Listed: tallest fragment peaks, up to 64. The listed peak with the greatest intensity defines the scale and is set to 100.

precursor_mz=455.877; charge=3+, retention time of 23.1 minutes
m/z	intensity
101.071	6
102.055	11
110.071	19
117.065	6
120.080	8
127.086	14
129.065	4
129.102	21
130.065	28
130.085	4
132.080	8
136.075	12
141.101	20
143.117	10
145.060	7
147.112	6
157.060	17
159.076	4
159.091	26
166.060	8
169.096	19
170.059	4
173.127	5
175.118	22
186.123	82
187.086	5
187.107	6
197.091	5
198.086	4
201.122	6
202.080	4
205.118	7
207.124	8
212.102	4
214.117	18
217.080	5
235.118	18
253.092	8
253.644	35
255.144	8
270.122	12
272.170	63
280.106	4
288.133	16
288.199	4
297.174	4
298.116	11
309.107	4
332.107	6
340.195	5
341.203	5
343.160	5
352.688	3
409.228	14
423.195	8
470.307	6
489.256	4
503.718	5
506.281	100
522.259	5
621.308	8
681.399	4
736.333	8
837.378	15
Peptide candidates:
1) NVEWTDDPHPR, probability 99%
Calculated monoisotopic mass: 1364.6109 Da; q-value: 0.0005; Protein match: Multifunctional fusion protein (rbcS, Q9TK51); Protein positions: 34-44; Species: Phaeodactylum tricornutum; Precursor neutral mass: 1364.609 Da; Cleavage: one end was not made by the enzyme
Identified fragments: 175.118 = y1 | 272.170 = y2 | 409.228 = y3 | 205.118 = y3 2+ | 506.281 = y4 | 253.644 = y4 2+ | 621.308 = y5 | 736.333 = y6 | 837.378 = y7 | 214.117 = b2 | 343.160 = b3 | 255.144 = y2-NH3 | 489.256 = y4-NH3 | 503.718 = y8-NH3 2+ | 197.091 = b2-NH3 | 186.123 = a2 | 207.124 = int PH-CO | 217.080 = int TD | 235.118 = int PH | 270.122 = int WT-H2O | 288.133 = int WT | 332.107 = int TDD | 102.055 = imm. E | 110.071 = imm. H | 159.091 = imm. W

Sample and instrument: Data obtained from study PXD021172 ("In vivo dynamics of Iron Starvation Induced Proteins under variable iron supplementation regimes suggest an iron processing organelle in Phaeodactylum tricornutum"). Sample from Phaeodactylum tricornutum. Experimental condition: material: cells. Digestion: trypsin. MS used: Q Exactive Plus.